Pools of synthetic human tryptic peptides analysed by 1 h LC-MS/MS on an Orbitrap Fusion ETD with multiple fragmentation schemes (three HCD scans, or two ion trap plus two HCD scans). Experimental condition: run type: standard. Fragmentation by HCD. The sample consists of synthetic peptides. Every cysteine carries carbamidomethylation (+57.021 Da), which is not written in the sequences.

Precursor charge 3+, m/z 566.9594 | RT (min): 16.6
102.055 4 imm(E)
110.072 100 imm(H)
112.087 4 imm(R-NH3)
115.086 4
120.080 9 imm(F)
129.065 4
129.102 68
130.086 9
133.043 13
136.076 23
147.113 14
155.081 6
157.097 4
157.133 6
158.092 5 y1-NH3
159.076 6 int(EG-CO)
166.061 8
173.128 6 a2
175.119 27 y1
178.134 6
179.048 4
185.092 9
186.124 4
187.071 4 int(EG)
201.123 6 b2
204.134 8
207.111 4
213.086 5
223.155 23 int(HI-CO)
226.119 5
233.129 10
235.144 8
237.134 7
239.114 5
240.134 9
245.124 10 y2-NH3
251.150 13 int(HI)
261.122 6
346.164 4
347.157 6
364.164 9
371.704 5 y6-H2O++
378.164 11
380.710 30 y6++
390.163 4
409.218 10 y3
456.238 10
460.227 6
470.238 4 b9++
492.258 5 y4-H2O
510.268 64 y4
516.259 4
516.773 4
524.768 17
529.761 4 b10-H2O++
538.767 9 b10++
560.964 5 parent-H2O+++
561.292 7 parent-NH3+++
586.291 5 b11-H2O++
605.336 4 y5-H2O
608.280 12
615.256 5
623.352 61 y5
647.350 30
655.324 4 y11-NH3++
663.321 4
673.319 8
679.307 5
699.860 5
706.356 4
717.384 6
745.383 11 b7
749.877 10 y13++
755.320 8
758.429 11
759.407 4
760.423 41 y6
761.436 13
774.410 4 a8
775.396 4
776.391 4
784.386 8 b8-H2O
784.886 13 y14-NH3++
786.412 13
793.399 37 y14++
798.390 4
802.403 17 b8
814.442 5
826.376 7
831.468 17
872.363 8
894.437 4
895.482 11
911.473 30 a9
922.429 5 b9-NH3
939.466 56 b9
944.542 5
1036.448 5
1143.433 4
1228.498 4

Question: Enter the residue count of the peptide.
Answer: 15 amino acid residues.

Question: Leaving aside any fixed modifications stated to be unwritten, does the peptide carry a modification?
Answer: Modifications to report: none.

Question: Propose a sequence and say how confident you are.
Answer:
#1 ISTARSEGHHITFSR 99%